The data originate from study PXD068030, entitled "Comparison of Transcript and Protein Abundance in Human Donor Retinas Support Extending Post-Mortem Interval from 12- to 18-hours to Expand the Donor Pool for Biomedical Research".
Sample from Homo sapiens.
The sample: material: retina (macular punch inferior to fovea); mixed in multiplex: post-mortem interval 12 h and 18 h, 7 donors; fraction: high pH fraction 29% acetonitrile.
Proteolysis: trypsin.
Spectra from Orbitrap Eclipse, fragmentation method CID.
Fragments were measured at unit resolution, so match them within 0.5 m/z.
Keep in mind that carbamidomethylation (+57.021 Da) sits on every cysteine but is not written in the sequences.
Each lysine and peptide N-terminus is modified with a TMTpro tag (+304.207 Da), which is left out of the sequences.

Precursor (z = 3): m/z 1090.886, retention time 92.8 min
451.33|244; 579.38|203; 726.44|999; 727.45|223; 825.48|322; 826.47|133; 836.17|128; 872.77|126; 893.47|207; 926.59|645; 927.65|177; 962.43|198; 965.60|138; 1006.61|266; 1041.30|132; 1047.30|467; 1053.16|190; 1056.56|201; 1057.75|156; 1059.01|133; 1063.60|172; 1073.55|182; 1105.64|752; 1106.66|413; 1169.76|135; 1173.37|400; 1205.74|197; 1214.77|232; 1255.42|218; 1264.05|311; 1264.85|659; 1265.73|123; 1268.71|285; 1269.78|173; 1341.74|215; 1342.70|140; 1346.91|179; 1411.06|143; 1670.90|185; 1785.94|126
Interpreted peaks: 451.33 y1 | 579.38 y2 | 726.44 y3 | 825.48 y4 | 926.59 y5 | 1169.76 y7 | 1341.74 y9 | 1006.61 b6 | 1105.64 b7 | 1268.71 b8 | 1670.90 b11 | 836.17 b11 2+ | 1785.94 b12 | 965.60 b14 2+ | 1173.37 b18 2+ | 1346.91 b21 2+ | 1411.06 b22 2+ | 1214.77 b19-H2O 2+ | 1264.05 b20-H2O 2+ | 893.47 b5 or b12 2+ | 727.45 y3 iso1 | 826.47 y4 iso1 | 927.65 y5 iso1 | 1106.66 b7 iso1 | 1269.78 b8 iso1 | 1342.70 y9 iso1
Peptide: ANQQFLVYCEIDGSGN(+0.98)GWTVFQK 95%
PTMs: deamidation on N16
Elemental formula: C135[13C]14H222N32[15N]4O44S
Cleavages seen: 12 of 22
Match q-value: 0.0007
Taxon: Homo sapiens
Neutral mass: 3269.636 Da
Residues whose order the peaks leave open: A1-L6, C9-I11, G13-S14, G15-N16, G17-W18